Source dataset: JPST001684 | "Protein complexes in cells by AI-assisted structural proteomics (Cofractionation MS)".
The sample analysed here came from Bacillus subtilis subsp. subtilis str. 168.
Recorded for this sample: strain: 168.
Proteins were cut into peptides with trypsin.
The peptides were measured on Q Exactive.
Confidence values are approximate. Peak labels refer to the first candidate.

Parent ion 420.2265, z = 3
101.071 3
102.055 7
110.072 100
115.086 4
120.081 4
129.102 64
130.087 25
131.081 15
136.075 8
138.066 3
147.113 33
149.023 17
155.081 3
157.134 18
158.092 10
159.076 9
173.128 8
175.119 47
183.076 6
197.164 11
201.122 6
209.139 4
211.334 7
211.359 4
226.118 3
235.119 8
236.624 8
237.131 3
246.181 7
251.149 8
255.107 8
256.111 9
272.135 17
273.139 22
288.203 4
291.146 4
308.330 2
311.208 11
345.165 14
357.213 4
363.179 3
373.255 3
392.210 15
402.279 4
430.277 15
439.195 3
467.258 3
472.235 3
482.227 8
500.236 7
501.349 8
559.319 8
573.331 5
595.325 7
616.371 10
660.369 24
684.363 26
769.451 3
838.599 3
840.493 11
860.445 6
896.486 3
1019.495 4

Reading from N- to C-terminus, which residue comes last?
That is arginine (R).

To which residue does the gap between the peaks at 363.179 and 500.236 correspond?
Here the gap is 137.057, a match for histidine (H) with its residue mass of 137.059.

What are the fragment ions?
y1 +R 175.119 | y2 +L 288.203 | y4 +AA 430.277 | y5 +E 559.319 | y6 +T 660.369 | b2 +HP 235.119 | b3 +Q 363.179 | b4 +H 500.236 | y1-NH3 158.092 | b3-H2O 345.165 | b4-H2O 482.227 | immonium Q 101.071 | immonium E 102.055 | immonium H 110.072

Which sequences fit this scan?
HPQHVTEAALR - firm, 99%

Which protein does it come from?
Transaldolase (tal, P19669), residues 168 to 178.

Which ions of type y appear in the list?
y1, y2, y4, y5 and y6.